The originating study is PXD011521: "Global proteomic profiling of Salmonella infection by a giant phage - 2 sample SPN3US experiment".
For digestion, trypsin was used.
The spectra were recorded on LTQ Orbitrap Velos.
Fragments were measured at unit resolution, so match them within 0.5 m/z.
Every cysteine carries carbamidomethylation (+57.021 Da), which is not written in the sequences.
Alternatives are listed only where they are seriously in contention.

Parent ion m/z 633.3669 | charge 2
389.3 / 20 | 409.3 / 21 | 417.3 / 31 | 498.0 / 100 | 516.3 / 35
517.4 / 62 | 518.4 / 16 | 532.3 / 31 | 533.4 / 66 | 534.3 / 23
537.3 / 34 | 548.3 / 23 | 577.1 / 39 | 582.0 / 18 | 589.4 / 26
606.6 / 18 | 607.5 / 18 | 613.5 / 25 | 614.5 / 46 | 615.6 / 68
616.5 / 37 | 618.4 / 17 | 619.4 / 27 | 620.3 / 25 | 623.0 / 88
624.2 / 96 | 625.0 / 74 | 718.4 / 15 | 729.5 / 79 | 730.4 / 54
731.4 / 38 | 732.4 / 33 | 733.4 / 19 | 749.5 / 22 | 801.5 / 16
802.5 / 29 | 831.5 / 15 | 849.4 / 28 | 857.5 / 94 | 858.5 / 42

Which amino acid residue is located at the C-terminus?
Arginine, symbol R.

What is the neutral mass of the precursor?
That works out to 1264.719 Da: (m/z − 1.00728) × 2.

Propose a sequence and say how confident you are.
LSAHQVLQTLR
Confidence: very high

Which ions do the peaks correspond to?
{"389.3": "y3", "517.4": "y4", "729.5": "y6", "857.5": "y7", "498.0": "y8(2+)", "533.4": "y9(2+)", "577.1": "y10(2+)", "409.3": "b4", "537.3": "b5", "749.5": "b7", "618.4": "b6-H2O", "619.4": "b6-NH3", "624.2": "precursor-H2O(2+)", "518.4": "y4 iso1", "858.5": "y7 iso1"}

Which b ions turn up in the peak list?
b4, b5 and b7.

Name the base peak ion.
At m/z 498.0: y8(2+), corresponding to the last 8 residues (HQVLQTLR), charge 2+.

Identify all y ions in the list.
y3, y4, y6, y7, y8, y9 and y10.